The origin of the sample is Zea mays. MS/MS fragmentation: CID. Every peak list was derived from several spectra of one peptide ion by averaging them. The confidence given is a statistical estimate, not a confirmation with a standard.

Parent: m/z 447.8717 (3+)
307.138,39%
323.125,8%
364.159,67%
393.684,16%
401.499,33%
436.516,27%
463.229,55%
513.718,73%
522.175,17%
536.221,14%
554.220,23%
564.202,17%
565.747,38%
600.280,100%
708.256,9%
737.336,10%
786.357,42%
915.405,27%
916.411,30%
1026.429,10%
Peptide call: NPSQEWHVGC(cam)K [high]
Chemical formula: C57H84N18O18S
Calculated mass: 1340.5932 Da
Matched intensity: 76%
Backbone bonds with an ion: 7 of 10
Stretches of unproven order: N1-P2, S3-Q4, C10-K11
Peak assignments:
m/z 307.138: y2
m/z 364.159: y3
m/z 463.229: y4
m/z 600.280: y5
m/z 786.357: y6
m/z 393.684: y6²⁺
m/z 915.405: y7
m/z 565.747: y9²⁺
m/z 1026.429: y8-NH3
m/z 513.718: y8-NH3²⁺
m/z 916.411: y7+i